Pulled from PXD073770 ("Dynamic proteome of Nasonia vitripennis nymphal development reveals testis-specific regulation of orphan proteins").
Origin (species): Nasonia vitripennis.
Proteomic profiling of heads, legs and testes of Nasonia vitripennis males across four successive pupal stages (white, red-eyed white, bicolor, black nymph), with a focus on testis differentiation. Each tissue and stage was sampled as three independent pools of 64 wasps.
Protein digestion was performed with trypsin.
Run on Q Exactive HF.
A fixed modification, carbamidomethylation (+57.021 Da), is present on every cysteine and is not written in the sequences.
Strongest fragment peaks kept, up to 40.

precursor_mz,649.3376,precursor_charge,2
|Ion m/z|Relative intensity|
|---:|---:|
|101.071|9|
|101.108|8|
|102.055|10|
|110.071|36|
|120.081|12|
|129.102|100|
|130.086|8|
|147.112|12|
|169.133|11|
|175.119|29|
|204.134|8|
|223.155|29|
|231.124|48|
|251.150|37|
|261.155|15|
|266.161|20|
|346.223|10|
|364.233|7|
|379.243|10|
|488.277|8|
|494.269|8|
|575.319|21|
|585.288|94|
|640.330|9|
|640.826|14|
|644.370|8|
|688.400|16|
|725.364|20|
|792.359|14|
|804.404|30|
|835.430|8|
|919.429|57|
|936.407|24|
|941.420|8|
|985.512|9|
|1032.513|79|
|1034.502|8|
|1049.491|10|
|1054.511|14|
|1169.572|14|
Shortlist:
#1 KHIDCGLGLER: 0.99
PTMs: only the fixed ones; Elemental formula: C54H92N18O17S; Share of listed intensity explained: 55%; Source protein: Alanine--tRNA ligase (A0A7M7QGL2); Protein positions: 235-245; Organism: Nasonia vitripennis; Neutral mass: 1296.661 Da; Order not shown by the fragments: G6-E10
Peak annotations: 175.119 is y1, 644.370 is y6, 804.404 is y7, 919.429 is y8, 1032.513 is y9, 1169.572 is y10, 585.288 is y10++, 266.161 is b2, 379.243 is b3, 494.269 is b4, 101.108 is a1, 640.330 is precursor-H2O++, 640.826 is precursor-NH3++, 223.155 is HI-CO internal, 251.150 is HI internal, 102.055 is imm E, 110.071 is imm H